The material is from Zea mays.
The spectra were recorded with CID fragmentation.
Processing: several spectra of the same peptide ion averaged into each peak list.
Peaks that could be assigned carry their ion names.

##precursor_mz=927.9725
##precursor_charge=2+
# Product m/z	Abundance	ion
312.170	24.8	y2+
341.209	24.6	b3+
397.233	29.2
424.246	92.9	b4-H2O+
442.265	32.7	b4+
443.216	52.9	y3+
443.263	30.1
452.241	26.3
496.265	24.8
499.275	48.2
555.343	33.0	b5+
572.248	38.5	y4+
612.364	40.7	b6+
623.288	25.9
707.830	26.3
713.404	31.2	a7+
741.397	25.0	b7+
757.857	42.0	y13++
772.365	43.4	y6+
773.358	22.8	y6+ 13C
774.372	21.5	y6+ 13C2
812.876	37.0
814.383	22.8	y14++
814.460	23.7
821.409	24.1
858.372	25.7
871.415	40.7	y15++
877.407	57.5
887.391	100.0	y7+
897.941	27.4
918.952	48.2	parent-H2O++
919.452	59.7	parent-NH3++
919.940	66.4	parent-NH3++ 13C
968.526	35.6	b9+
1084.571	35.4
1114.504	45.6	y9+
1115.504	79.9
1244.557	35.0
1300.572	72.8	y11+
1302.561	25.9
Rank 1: INLTLGENIDTVEMHR 99%
PTMs: none | Monoisotopic mass: 1853.9305 Da | Explained intensity: 64% | Cleavages seen: 12 of 15 | Residues whose order the peaks leave open: N8-I9, T11-V12, H15-R16